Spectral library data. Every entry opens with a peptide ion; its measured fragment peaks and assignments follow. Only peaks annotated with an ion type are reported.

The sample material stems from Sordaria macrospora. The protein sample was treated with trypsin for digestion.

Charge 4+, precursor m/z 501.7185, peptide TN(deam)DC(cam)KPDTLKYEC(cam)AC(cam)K
{147.113, 16} [y1] {187.145, 4} [internal-TL-CO] {199.072, 6} [b2-H2O] {213.088, 8} [internal-PD] {215.140, 2} [internal-TL] {217.082, 7} [b2] {231.062, 8} [internal-N(deam)D] {232.075, 2} [internal-C(cam)A]
{242.188, 3} [internal-LK] {265.120, 2} [internal-YE-CO] {276.066, 6} [internal-DC(cam)] {289.132, 20} [y2-H2O] {293.114, 5} [internal-YE] {296.124, 4} [internal-PDT-H2O] {307.144, 21} [y2] {314.134, 10} [internal-PDT]
{332.109, 3} [b3] {378.180, 10} [y3] {391.092, 12} [internal-N(deam)DC(cam)] {427.217, 6} [internal-PDTL] {519.187, 4} [internal-N(deam)DC(cam)K] {538.211, 29} [y4] {555.316, 10} [internal-PDTLK] {649.241, 6} [y5-H2O]
{667.254, 29} [y5] {814.306, 3} [b7-H2O] {830.317, 95} [y6] {958.412, 49} [y7] {1071.486, 3} [y8] {1287.575, 11} [y10] {1384.610, 74} [y11] {1512.715, 13} [y12]
{1672.744, 27} [y13] {1787.763, 18} [y14] {1885.776, 22} [y15-NH3] {1902.801, 100} [y15]
Reliability: 98%

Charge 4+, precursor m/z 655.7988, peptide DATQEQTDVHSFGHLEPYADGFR
{212.103, 4} [internal-TQ-H2O] {230.113, 9} [internal-TQ] {237.135, 1} [internal-VH] {240.098, 4} [internal-QE-H2O] {258.108, 2} [internal-QE] {270.108, 4} [b3-H2O] {288.119, 3} [b3] {341.146, 1} [internal-TQE-H2O]
{359.153, 1} [internal-TQE] {379.208, 24} [y3] {429.186, 1} [internal-HSFG] {437.213, 1} [internal-GHLE] {447.188, 2} [internal-PYAD] {494.235, 4} [y4] {565.272, 12} [y5] {728.336, 11} [y6]
{825.389, 100} [y7] {936.416, 3} [y8-H2O] {954.428, 19} [y8] {1067.515, 12} [y9] {1261.592, 1} [y11] {1495.698, 6} [y13]
Reliability: 99%

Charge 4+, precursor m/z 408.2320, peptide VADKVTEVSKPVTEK
{129.102, 100} [y1-H2O] {130.086, 13} [y1-NH3] {143.118, 17} [a2] {147.113, 19} [y1] {159.077, 4} [internal-AD-CO] {169.133, 6} [internal-PV-CO] {171.114, 8} [b2] {173.128, 2} [internal-VT-CO]
{183.113, 4} [internal-VT-H2O] {187.071, 5} [internal-AD] {197.128, 4} [internal-PV] {201.123, 6} [internal-VT] {203.103, 5} [internal-TE-CO] {216.134, 18} [internal-SK] {231.097, 11} [internal-TE] {244.128, 7} [internal-DK]
{258.145, 5} [a3] {276.156, 5} [y2] {287.166, 11} [y5++] {298.176, 4} [internal-PVT] {312.154, 6} [internal-VTE-H2O] {315.166, 4} [internal-ADK] {315.203, 2} [internal-VSK] {330.166, 6} [internal-VTE]
{343.198, 4} [internal-DKV] {351.211, 2} [y6++] {377.203, 19} [y3] {396.222, 7} [b4-H2O] {414.234, 12} [b4] {427.217, 8} [internal-PVTE] {444.260, 7} [y8++] {448.927, 5} [y12+++]
{476.268, 10} [y4] {487.275, 6} [y13+++] {499.779, 3} [y9-H2O++] {508.782, 2} [y9++] {510.950, 11} [y14+++] {513.302, 2} [b5] {555.316, 10} [y5-H2O] {559.307, 14} [y10++]
{573.324, 75} [y5] {608.844, 11} [y11++] {672.887, 6} [y12++] {701.413, 8} [y6] {725.378, 2} [b7-H2O] {743.388, 9} [b7] {788.450, 26} [y7] {887.517, 9} [y8]
{998.542, 2} [y9-H2O] {1016.561, 4} [y9] {1117.593, 5} [y10] {1198.651, 2} [y11-H2O] {1327.745, 5} [y12-NH3]
Reliability: 99%

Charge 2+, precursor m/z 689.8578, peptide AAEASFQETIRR
{101.071, 9} [Imm-Q] {102.055, 29} [Imm-E] {112.087, 13} [Imm-R-NH3] {115.087, 33} [a2] {143.082, 78} [b2] {159.077, 12} [internal-AS] {175.119, 100} [y1] {201.088, 15} [internal-AE]
{272.123, 65} [b3] {314.192, 6} [y2-NH3] {315.167, 6} [a4] {343.160, 13} [b4] {427.279, 10} [y3-NH3] {518.785, 10} [y8++] {528.327, 13} [y4-NH3] {545.353, 24} [y4]
{554.297, 54} [y9++] {559.254, 8} [b6-H2O] {657.369, 28} [y5-NH3] {674.400, 8} [y5] {785.429, 44} [y6-NH3] {802.454, 9} [y6] {932.495, 52} [y7-NH3] {1019.529, 59} [y8-NH3]
{1090.568, 34} [y9-NH3] {1107.586, 10} [y9] {1204.607, 58} [b11]
Reliability: 99%